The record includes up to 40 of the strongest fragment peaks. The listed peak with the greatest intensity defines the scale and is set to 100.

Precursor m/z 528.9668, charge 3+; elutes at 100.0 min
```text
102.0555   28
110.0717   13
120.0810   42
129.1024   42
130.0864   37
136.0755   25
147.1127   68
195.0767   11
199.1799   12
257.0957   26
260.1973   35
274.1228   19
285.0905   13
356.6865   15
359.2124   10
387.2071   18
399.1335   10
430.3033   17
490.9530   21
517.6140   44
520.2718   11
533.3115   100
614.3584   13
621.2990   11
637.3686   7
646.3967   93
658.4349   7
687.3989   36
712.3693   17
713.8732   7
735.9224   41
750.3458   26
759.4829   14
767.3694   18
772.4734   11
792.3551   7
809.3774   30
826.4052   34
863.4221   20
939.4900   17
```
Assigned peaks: [(147.11, "y1"), (260.20, "y2"), (430.30, "y4"), (533.31, "y5"), (646.40, "y6"), (759.48, "y7"), (687.40, "y12++"), (735.92, "y13++"), (490.95, "y13+++"), (826.41, "b7"), (939.49, "b8"), (129.10, "y1-H2O"), (130.09, "y1-NH3"), (195.08, "b2-NH3"), (809.38, "b7-NH3"), (274.12, "int. ICG"), (387.21, "int. IICG"), (102.06, "imm E")]
Best match: NPTRVEEIICGLIK
How sure: 0.99
PTMs: none
Molecular formula: C69H121N19O21S
Calculated mass: 1583.8705 Da
Error: +5.1 ppm
Share of listed intensity explained: 64%
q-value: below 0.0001
Observed mass: 1583.879 Da

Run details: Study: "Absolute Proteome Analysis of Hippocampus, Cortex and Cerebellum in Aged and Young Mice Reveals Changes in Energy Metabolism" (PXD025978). Sampled organism(s): Mus musculus. Sample conditions: strain: C57BL/10J; extract: SDS lysate, MED FASP LysC and trypsin digest. The digestion used trypsin. Setup: Q Exactive HF, HCD.